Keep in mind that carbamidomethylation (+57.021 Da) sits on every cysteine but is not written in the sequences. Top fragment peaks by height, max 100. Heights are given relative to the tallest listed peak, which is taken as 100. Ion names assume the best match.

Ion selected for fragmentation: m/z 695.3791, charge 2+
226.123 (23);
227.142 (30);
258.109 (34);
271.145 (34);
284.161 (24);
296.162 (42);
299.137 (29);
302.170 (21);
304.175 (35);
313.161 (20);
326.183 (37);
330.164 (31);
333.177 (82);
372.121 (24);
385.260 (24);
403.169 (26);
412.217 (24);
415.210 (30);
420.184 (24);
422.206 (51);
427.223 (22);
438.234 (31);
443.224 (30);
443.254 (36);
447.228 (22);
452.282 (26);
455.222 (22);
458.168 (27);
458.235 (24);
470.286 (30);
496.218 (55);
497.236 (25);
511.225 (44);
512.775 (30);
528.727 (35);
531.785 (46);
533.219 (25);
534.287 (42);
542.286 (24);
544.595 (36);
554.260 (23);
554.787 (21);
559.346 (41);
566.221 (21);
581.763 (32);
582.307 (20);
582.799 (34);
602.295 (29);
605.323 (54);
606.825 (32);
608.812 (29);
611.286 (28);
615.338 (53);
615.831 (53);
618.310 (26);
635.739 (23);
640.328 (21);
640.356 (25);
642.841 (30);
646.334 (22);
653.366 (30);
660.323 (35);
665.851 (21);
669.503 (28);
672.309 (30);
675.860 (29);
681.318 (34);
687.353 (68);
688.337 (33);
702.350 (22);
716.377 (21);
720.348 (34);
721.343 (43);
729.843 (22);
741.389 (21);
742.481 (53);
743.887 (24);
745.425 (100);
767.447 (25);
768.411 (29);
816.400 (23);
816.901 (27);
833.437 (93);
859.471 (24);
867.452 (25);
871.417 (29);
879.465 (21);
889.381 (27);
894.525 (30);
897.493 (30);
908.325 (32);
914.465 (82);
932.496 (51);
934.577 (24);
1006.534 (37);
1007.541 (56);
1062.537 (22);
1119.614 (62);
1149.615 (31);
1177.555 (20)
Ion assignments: y3 +EGK = 333.177, y5 +II = 559.346, y6 +W = 745.425, y7 +N = 859.471, y8 +F = 1006.534, y9 +L = 1119.614, y10-H2O(2+) = 615.338, y10-NH3(2+) = 615.831
ID: AAQLFNWIIEGK
Probability correct: 90%
Not ruled out: none in contention
Mods: none
Calculated monoisotopic mass: 1388.7452 Da
Bonds covered: 6 of 11
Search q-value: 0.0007
Observed mass: 1388.744 Da
Residues whose order the peaks leave open: A1-Q3, E10-K12

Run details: organism=Flavobacterium sp. F52. The sample was digested using trypsin. The measurements were made on Orbitrap Fusion.